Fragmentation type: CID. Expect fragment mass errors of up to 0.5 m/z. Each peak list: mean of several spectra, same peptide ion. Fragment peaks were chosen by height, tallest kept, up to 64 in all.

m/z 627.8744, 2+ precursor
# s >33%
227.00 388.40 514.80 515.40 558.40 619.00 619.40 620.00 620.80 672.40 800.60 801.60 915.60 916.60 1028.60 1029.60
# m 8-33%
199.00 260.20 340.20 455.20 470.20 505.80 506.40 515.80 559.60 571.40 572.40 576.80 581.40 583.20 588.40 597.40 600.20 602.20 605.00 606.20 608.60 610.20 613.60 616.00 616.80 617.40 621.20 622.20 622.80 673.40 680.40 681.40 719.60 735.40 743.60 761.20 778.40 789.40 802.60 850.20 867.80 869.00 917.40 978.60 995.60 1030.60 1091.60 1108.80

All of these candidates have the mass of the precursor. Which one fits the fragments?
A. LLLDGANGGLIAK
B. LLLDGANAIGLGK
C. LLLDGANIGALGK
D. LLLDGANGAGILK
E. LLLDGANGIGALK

Choice E, LLLDGANGIGALK.

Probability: 0.99
Annotation:
  227.00 b2
  260.20 y2
  340.20 b3
  388.40 y4
  455.20 b4
  514.80 y11++
  558.40 y6
  571.40 y12++
  583.20 b6
  619.00 precursor-H2O++
  672.40 y7
  680.40 b7-NH3
  743.60 y8
  800.60 y9
  801.60 y9 M+1
  915.60 y10
  916.60 y10 M+1
  978.60 b11-NH3
  995.60 b11
  1028.60 y11
  1029.60 y11 M+1
  1091.60 b12-NH3
  1108.80 b12